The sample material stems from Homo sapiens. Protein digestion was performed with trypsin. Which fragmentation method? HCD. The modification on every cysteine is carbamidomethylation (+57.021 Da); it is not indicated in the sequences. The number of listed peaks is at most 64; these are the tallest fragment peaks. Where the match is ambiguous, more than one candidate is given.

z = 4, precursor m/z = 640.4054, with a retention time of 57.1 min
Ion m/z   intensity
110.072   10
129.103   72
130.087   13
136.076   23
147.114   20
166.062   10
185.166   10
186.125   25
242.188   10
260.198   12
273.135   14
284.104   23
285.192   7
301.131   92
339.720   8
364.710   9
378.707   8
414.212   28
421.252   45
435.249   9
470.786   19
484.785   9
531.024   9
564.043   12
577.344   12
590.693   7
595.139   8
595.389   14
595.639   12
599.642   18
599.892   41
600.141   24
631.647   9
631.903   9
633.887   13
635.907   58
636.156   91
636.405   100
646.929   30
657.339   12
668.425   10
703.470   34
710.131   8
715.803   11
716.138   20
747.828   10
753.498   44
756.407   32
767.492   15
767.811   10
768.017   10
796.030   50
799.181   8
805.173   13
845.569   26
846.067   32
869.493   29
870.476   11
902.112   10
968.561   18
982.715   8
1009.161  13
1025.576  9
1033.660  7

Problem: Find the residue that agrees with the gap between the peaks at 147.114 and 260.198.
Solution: The gap amounts to 113.084; the matching residue is leucine or isoleucine (L/I) at residue mass 113.084.

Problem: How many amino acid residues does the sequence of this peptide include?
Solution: The peptide is 21 residues long.

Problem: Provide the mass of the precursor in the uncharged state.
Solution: By the relation M = (m/z − 1.00728) × 4, M is 2557.592 Da.

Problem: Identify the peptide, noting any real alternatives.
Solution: YHLKDVIVGKIYFLLVRIKIK [0.99]

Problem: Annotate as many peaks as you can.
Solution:
| m/z | ion |
|---|---|
| 110.07 | imm(H) |
| 129.10 | y1-18 |
| 130.09 | y1-17 |
| 136.08 | imm(Y) |
| 147.11 | y1 |
| 186.13 | internal-GK |
| 242.19 | y2-18 |
| 260.20 | y2 |
| 273.14 | a2 |
| 285.19 | internal-VGK |
| 301.13 | b2 |
| 378.71 | b6(2+) |
| 414.21 | b3 |
| 435.25 | b7(2+) |
| 484.79 | b8(2+) |
| 531.02 | y13(3+) |
| 564.04 | y14(3+) |
| 577.34 | b10(2+) |
| 599.64 | y20(4+) |
| 599.89 | y20(4+)+i |
| 600.14 | y20(4+)+2i |
| 633.89 | b11(2+) |
| 635.91 | p-18(4+) |
| 636.16 | p-17(4+) |
| 636.41 | p-17(4+)+i |
| 646.93 | y10(2+) |
| 657.34 | b5 |
| 703.47 | y11(2+) |
| 715.80 | y18(3+) |
| 716.14 | y18(3+)+i |
| 753.50 | y19(3+) |
| 756.41 | b6 |
| 796.03 | y13(2+) |
| 799.18 | y20(3+) |
| 845.57 | y14(2+) |
| 846.07 | y14(2+)+i |
| 869.49 | b7 |
| 902.11 | y15(2+) |
| 968.56 | b8 |
| 982.72 | y8 |
| 1009.16 | y17(2+) |
| 1025.58 | b9 |